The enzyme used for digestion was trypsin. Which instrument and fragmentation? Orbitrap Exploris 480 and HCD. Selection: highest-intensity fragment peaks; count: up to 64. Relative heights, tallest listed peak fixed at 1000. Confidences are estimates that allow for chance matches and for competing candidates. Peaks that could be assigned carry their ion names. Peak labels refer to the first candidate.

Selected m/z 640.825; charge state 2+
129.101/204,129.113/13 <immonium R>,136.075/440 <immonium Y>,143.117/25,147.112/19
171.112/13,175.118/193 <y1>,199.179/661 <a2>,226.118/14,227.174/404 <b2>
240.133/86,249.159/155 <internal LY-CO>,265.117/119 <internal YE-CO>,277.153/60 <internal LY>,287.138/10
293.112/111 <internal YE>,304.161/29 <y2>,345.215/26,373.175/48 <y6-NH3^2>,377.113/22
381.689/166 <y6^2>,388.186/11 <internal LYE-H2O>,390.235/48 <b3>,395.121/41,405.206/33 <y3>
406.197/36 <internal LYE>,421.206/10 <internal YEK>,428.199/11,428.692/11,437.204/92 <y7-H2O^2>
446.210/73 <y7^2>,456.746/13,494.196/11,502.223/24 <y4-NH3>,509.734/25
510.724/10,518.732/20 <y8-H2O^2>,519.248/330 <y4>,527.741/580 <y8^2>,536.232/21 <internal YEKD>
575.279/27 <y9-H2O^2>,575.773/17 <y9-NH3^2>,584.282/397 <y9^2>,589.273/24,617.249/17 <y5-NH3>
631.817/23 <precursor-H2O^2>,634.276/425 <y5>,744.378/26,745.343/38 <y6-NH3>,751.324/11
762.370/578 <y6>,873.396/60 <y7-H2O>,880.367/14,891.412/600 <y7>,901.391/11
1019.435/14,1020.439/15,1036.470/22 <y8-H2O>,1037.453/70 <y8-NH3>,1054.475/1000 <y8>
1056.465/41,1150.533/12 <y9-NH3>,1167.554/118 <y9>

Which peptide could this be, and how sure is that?
ILYEKDNTER (prob. 99%)

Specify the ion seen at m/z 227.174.
At m/z 227.174: b2, corresponding to the first 2 residues (IL), charge 1+.